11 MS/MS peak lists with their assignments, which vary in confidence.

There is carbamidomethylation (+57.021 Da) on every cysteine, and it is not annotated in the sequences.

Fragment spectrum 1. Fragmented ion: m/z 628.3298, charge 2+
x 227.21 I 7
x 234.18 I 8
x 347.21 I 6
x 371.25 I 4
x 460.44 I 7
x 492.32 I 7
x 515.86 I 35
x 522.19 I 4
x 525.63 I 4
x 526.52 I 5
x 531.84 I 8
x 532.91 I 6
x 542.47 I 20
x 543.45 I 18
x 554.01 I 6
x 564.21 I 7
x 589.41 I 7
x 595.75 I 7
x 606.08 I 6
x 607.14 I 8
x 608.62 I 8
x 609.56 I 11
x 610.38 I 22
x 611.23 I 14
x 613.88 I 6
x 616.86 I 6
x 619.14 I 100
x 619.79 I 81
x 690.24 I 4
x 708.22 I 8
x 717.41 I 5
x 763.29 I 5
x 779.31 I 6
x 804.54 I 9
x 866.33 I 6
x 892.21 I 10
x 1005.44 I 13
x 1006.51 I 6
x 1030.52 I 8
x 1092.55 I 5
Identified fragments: p-18^2+ (619.14), y9^2+ (515.86), b9-17 (1005.44), y7 (804.54), y2 (234.18), y9 (1030.52), y5 (589.41), y4 (460.44), b7-17 (779.31), y3 (347.21), b9-17 isotope (1006.51), y6 (717.41), b10-17 (1092.55), b5-17 (522.19)
Peptide call: QPPESQELLSK
Confidence: 99%
Runners-up: none in contention
Mods: none
Formula: C54H90N14O20
Calculated monoisotopic mass: 1254.6456 Da
Protein: Uncharacterized protein (KP509_13G094200, A0A8T2TI35)

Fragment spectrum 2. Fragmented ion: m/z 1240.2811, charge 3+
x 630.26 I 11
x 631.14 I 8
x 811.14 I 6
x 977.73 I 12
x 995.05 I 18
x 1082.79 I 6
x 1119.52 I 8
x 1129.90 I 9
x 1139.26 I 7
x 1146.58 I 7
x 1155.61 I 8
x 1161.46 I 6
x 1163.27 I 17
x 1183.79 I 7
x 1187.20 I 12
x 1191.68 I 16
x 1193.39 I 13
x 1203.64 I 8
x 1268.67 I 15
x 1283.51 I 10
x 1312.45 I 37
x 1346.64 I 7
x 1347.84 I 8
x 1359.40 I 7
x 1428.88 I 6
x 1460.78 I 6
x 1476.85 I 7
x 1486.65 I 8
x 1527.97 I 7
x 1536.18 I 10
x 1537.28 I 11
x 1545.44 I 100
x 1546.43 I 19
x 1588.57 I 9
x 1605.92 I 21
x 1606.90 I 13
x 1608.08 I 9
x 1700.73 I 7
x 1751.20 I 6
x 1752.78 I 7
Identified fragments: b32^2+ (1545.44), y27^2+ (1312.45), y32^2+ (1605.92), y20^2+ (995.05), y24^2+ (1163.27), y26^2+ (1268.67), b24^2+ (1187.20), y6 (630.26), b32-18^2+ (1536.18), b23^2+ (1129.90), a12 (1155.61), b12 (1183.79), y14 (1346.64), b36^2+ (1751.20)
Peptide call: AGPALVPYTLLSPNPAPADSHTSDPGM(ox)TGSGIPNSISI
Confidence: 60%
Runners-up: none in contention

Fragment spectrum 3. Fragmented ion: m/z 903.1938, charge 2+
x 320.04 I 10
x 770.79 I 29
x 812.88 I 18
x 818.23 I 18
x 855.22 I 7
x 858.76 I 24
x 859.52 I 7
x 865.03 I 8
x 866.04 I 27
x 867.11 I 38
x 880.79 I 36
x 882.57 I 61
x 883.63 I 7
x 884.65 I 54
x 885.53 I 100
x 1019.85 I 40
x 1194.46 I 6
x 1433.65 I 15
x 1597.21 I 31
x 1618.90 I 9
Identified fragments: -
Peptide call: not identified

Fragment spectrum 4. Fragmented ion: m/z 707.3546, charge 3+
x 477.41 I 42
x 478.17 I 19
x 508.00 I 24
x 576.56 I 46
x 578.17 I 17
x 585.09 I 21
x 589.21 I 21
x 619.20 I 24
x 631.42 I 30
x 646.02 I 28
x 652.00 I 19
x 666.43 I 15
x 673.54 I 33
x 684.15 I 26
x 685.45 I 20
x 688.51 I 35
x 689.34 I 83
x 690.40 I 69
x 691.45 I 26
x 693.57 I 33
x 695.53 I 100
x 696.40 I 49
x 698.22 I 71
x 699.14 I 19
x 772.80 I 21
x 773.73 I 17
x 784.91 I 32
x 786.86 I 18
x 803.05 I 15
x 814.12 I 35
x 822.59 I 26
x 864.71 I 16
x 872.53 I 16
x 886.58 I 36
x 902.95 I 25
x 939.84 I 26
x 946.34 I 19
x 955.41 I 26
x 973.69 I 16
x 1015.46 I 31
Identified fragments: y6 (689.34), y5 (576.56), y4 (477.41), b16^2+ (886.58), b15^2+ (822.59), b9^2+ (508.00), b12^2+ (652.00), b18^2+ (973.69)
Peptide call: TEELNKEVASNSELVQSSR
Confidence: 90%
Runners-up: none in contention
Mods: none
Formula: C86H146N26O36
Calculated monoisotopic mass: 2119.0393 Da
Protein: Keratin, type I cytoskeletal 16 (KRT16, P08779)

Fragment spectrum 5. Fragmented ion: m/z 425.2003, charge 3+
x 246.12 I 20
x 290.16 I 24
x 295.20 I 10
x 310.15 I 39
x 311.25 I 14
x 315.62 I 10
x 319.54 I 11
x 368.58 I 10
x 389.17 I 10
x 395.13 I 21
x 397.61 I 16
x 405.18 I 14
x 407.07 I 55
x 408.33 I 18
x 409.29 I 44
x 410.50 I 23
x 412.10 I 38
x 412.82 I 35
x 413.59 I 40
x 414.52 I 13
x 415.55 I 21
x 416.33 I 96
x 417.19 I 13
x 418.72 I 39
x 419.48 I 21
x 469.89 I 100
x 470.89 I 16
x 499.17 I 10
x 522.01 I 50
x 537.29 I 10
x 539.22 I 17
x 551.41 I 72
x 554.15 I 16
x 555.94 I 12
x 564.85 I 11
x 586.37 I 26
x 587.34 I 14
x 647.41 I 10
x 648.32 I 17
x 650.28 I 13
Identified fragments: y7^2+ (469.89), y8^2+ (551.41), b7^2+ (418.72), y6^2+ (412.10), y5^2+ or b5^2+ (319.54)
Peptide call: DGYDWAQYKK
Confidence: 65%
Runners-up: none in contention

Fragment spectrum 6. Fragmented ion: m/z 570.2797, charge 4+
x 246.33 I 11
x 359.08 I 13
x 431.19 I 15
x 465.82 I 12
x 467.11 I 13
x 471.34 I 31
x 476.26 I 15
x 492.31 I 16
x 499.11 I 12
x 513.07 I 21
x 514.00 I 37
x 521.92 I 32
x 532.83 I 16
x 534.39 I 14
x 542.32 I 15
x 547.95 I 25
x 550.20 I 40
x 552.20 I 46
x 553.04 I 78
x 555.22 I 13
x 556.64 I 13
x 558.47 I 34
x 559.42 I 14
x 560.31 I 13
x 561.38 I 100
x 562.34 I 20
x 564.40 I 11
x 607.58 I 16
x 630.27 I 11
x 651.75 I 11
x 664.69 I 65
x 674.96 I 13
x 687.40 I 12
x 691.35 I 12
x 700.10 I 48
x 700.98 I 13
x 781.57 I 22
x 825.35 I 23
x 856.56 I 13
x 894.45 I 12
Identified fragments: y11^2+ (664.69), y12^2+ (700.10), y9^2+ or y14^3+ (550.20), y14^2+ (825.35), y13^2+ (781.57), y10^2+ (607.58), b5-17 (542.32), b9^2+ (476.26), b7^2+ (359.08), b16-18^2+ (894.45), b6 (630.27)
Peptide call: SKDDLASYANDPYHLDVINK
Confidence: 90%
Runners-up: none in contention
Mods: none
Formula: C100H152N26O35
Calculated monoisotopic mass: 2277.0913 Da
Protein: Stress-response A/B barrel domain-containing protein (KP509_24G007900, A0A8T2RT43)

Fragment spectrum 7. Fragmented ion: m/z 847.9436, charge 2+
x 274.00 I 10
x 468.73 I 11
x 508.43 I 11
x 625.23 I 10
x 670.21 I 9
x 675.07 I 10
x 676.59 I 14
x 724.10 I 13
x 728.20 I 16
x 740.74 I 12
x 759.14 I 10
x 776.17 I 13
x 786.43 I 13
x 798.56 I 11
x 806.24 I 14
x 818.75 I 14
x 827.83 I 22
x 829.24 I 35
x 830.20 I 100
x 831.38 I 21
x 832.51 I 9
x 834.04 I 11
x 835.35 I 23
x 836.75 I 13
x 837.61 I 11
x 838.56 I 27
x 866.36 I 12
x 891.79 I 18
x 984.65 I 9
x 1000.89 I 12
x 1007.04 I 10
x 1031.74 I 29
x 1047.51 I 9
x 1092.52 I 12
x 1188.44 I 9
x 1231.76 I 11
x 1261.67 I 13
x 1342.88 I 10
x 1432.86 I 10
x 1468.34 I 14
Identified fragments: -
Peptide call: not identified

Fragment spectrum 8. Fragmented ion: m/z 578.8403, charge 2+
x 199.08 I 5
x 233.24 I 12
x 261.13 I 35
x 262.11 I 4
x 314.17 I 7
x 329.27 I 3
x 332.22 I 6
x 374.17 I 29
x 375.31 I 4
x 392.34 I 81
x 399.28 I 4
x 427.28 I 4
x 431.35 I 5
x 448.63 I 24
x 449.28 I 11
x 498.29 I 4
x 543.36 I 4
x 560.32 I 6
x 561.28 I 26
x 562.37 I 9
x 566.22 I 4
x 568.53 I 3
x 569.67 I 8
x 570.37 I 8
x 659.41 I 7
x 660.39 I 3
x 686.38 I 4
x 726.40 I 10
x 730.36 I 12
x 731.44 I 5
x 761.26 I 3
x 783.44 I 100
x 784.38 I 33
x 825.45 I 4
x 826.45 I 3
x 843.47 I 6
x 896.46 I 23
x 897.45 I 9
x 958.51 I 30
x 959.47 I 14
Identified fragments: y7 (783.44), y7^2+ (392.34), b2 (261.13), y7 isotope (784.38), b3 (374.17), y8^2+ (448.63), y8 (896.46), a2 (233.24), y8 isotope (897.45), p-18^2+ (569.67), y6 (686.38), a8 (825.45)
Peptide call: LFIPPLTAER
Confidence: 90%
Runners-up: none in contention
Mods: none
Formula: C55H89N13O14
Calculated monoisotopic mass: 1155.6652 Da
Protein: Ribosome-recycling factor, chloroplastic (KP509_25G011000, A0A8T2RQG5)

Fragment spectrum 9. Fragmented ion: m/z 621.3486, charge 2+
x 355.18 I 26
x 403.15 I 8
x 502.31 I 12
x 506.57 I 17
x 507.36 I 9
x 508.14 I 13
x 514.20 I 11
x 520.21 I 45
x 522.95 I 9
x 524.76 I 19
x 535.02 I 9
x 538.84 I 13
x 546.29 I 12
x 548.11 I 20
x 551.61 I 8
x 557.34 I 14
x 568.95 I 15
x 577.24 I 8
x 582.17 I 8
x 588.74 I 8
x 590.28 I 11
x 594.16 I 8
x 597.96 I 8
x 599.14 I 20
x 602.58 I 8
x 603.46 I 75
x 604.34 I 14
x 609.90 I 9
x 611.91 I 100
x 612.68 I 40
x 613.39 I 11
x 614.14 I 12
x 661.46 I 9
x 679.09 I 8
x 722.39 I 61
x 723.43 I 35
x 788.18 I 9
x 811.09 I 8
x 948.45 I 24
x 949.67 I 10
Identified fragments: -
Peptide call: unassigned

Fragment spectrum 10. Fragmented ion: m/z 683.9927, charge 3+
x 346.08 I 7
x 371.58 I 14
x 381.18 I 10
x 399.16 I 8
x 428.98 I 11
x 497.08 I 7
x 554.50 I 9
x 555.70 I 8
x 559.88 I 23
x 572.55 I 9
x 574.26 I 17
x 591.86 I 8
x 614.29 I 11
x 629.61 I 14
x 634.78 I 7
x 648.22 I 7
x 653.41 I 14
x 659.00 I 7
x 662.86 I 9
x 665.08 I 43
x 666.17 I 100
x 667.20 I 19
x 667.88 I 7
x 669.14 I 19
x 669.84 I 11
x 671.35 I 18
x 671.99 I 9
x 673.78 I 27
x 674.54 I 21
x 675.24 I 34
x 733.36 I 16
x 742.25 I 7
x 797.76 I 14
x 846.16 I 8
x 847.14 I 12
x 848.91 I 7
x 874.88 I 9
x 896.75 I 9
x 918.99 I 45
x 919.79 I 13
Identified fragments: b6 (671.35), b6-18 (653.41), b9^2+ (554.50)
Peptide call: (ac)-QSVRASM(ox)CEPAMIARER
Confidence: 25%
Runners-up: (ac)-QSVRASMCEPAM(ox)IARER (20%)

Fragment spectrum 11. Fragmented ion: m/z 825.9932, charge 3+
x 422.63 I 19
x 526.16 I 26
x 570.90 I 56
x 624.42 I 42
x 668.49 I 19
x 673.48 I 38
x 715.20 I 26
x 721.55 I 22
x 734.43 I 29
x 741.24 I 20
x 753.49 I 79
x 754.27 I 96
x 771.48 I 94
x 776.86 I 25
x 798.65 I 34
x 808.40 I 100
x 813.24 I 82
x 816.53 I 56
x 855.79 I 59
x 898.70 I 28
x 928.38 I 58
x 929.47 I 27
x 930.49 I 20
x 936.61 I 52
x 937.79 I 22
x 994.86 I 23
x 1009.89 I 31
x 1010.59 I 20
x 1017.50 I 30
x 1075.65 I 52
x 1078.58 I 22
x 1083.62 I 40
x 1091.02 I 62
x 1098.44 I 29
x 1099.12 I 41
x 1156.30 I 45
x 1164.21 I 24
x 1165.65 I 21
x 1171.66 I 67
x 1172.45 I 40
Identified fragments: -
Peptide call: no peptide assigned

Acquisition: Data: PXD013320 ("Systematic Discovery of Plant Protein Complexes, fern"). Organism of origin: Ceratopteris richardii. Peptides were generated by digestion with trypsin. Measured on Orbitrap Fusion. Fragment masses are of low resolution, good to about 0.5 m/z.